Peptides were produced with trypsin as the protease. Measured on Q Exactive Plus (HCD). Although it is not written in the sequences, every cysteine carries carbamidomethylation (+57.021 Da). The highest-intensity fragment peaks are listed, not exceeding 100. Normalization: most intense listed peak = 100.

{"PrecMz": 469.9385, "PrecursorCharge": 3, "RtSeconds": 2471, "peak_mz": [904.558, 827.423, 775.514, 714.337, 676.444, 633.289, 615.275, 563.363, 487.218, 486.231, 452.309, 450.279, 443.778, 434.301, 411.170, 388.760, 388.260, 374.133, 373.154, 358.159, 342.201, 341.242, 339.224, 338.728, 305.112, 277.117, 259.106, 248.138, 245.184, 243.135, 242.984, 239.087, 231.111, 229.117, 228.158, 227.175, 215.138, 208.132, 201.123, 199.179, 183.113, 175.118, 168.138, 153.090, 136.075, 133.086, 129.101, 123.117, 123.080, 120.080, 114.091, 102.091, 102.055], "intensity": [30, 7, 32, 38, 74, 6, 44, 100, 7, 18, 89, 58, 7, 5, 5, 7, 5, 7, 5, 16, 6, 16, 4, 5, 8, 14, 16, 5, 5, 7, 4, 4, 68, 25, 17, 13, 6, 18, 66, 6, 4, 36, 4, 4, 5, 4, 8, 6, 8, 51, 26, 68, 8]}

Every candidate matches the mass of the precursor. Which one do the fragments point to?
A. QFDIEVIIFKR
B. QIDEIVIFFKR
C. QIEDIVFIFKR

QFDIEVIIFKR, labeled A.

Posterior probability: 0.99
Peak assignments: 563.36 (y4) | 676.44 (y5) | 201.12 (int. DI-CO) | 450.28 (y3) | 120.08 (immonium F) | 615.28 (b5-H2O) | 714.34 (b6-H2O) | 175.12 (y1) | 775.51 (y6) | 904.56 (y7) | 229.12 (int. DI) | 486.23 (b4-H2O) | 358.16 (int. DIE) | 259.11 (b2-NH3) | 227.18 (int. II) | 102.06 (immonium E) | 243.14 (int. IE) | 827.42 (b7-H2O) | 374.13 (b3-NH3) | 443.78 (y7-H2O^2) | 487.22 (b4-NH3) | 342.20 (int. IEV) | 215.14 (int. IE-CO) | 633.29 (b5) | 199.18 (int. II-CO) | 248.14 (a2) | 388.26 (y6^2) | 338.73 (y5^2)